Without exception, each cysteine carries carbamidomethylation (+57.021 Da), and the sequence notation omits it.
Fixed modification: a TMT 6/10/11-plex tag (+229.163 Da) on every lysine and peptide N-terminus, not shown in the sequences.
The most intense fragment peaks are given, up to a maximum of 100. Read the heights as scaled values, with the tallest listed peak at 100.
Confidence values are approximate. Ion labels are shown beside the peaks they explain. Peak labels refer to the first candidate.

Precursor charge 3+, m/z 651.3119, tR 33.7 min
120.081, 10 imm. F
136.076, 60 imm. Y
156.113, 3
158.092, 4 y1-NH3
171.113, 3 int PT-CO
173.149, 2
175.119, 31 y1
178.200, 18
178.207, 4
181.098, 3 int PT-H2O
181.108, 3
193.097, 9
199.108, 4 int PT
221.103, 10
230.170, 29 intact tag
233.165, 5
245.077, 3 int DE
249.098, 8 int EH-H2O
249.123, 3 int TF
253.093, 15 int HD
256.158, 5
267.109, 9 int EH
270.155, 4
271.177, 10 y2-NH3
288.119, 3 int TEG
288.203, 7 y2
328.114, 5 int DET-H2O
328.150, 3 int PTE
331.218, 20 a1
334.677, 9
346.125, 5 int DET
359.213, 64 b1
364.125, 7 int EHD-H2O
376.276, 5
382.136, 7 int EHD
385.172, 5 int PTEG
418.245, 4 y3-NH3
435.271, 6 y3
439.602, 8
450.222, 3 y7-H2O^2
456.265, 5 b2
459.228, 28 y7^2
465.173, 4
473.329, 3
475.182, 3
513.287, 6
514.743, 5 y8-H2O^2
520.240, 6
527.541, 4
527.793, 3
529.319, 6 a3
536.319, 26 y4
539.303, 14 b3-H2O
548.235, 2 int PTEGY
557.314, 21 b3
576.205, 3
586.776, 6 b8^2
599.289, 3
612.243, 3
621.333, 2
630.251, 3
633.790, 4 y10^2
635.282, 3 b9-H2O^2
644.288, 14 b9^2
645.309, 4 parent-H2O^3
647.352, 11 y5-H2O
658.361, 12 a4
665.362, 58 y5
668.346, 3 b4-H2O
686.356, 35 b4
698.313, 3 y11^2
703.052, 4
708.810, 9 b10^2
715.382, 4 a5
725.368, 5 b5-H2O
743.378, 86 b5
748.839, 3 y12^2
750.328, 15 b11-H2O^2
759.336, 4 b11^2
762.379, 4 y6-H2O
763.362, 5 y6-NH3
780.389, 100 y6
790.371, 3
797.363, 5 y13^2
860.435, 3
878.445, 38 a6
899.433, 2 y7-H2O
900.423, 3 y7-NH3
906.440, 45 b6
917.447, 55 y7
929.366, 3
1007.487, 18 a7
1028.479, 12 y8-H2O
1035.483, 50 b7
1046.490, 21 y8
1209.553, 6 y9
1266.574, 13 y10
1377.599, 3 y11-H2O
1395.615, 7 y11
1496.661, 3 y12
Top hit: EPTEGYEHDETFLR (99%)
Formula: C83[13C]4H127N20[15N]O30
Calculated mass: 1950.9162 Da
Source protein: Multifunctional methyltransferase subunit TRM112-like protein (Trmt112, Q9DCG9)
Protein's organism: Mus musculus
Neutral mass: 1950.914 Da
Order not shown by the fragments: none

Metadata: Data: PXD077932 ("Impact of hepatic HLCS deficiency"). The biological material was derived from Mus musculus. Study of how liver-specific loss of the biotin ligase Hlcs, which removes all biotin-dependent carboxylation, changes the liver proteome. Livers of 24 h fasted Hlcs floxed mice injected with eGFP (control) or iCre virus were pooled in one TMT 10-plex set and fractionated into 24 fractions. Conditions of this sample: run type: fraction series; material: liver; genotype: Hlcs floxed; time: 24 h fasted; tmt mix: eGFP-injected control and iCre-injected Hlcs liver knockout; fraction: 2. Digest: trypsin. Tandem mass spectra were obtained on Orbitrap Fusion Lumos by means of HCD fragmentation.